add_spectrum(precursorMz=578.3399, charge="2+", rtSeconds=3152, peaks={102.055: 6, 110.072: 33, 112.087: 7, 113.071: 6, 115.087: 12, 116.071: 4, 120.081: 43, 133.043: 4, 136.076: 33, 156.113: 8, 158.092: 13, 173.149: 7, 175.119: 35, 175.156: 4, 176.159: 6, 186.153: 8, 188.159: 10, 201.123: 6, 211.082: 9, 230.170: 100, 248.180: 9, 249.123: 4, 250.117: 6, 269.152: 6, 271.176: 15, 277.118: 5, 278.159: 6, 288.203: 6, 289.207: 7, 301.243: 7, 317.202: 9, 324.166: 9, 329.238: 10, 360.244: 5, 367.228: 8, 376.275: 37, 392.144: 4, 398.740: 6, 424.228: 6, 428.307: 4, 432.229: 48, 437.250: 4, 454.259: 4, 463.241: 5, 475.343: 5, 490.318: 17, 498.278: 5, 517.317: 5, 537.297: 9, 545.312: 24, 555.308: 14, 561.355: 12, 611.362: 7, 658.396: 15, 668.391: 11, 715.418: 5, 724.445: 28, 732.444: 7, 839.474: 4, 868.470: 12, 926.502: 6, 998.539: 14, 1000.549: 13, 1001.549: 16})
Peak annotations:
ion	m/z
y1	175.12
y2	288.20
y4	498.28
y5	611.36
y6	724.45
y7	839.47
b1	317.20
b2	432.23
b3	545.31
b4	658.40
b5	715.42
b6	868.47
y1-NH3	158.09
y2-NH3	271.18
y3-NH3	424.23
a1	289.21
a3	517.32
internal-LGH(ox)	324.17
internal-ILGH(ox)	437.25
imm. H	110.07
imm. R-NH3	112.09
whole tag	230.17
Possible peptides:
1. (tmt)-SDILGH(ox)LR	very likely, 90%
Modified residues: a TMT 6/10/11-plex tag on the N-terminus and oxidation on H6; Precursor mass error: +3.6 ppm; Matched intensity: 49%; Bond coverage: 7 of 7; Measured neutral mass: 1154.665 Da; Order not fixed by the main ion series: none

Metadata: The sample originates from Homo sapiens. Conditions of this sample: run type: fraction series; material: corneal stroma tissue (surgical lenticule); clinical group: myopia; tmt channels: low myopia (3 pools) and high myopia (3 pools); fraction: fraction 8. Proteolysis was carried out with trypsin. These are HCD spectra acquired on Q Exactive.